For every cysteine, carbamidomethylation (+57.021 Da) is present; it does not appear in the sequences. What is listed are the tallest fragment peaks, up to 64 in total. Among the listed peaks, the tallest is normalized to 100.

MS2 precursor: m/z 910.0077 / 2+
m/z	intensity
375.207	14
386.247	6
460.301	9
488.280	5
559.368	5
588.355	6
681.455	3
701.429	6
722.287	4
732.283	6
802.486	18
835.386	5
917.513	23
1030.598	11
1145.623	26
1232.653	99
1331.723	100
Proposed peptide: GLFGIVSDIDTLSGGIVR
Confidence in the match: 99%
Also possible: n/a
Monoisotopic mass: 1817.9887 Da; Matched intensity: 89%; Observed mass: 1818.001 Da; Order not fixed by the main ion series: G1-G4, S13-R18
Fragment annotation: 375.207 is b4, 488.280 is b5, 588.355 is y6, 701.429 is y7, 802.486 is y8, 917.513 is y9, 1030.598 is y10, 1145.623 is y11, 1232.653 is y12, 1331.723 is y13

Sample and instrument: The biological material was derived from Arabidopsis thaliana. Sample conditions: strain: Col-0; time: 2.5 weeks growth; medium: soil, 16 hour photoperiod. Digest: trypsin. MS/MS acquired on Q Exactive.